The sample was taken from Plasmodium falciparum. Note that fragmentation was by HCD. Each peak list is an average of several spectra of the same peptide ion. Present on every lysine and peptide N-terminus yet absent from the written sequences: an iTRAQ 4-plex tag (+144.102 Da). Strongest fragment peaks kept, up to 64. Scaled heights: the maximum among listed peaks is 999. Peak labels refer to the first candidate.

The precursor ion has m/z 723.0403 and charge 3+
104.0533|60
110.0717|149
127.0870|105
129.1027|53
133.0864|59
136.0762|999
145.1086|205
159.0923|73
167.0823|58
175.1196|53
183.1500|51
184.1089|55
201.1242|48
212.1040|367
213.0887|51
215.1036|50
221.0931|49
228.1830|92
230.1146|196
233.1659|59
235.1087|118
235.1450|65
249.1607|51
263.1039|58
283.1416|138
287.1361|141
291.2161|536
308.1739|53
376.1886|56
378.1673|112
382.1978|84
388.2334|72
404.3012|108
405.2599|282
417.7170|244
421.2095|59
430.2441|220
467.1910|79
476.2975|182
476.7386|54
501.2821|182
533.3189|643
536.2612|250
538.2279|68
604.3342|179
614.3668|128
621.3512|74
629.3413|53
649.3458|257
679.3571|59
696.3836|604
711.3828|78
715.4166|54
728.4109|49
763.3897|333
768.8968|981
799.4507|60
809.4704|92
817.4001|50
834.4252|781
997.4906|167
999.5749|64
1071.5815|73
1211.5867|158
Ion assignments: [(291.2161, "y1 +K"), (405.2599, "y2 +N"), (476.2975, "y3 +A"), (533.3189, "y4 +G"), (696.3836, "y5 +Y"), (809.4704, "y6 +I"), (308.1739, "b1 +Y"), (536.2612, "b3 +NN"), (649.3458, "b4 +L"), (763.3897, "b5 +N"), (834.4252, "b6 +A"), (997.4906, "b7 +Y"), (1211.5867, "b9 +VD"), (388.2334, "y2-NH3"), (679.3571, "y5-NH3"), (817.4001, "b6-NH3"), (621.3512, "a4"), (215.1036, "internal VD"), (221.0931, "internal YG"), (235.1087, "internal AY"), (263.1039, "internal DF"), (376.1886, "internal DFI"), (378.1673, "internal YVD"), (136.0762, "imm. Y"), (145.1086, "cleaved tag")]
Top candidate: YNNLNAYVDFIYGANK
Estimated confidence: 99%
Molecular formula: C95[13C]6H147N23[15N]2O28
Monoisotopic mass: 2166.0989 Da
Explained intensity: 57%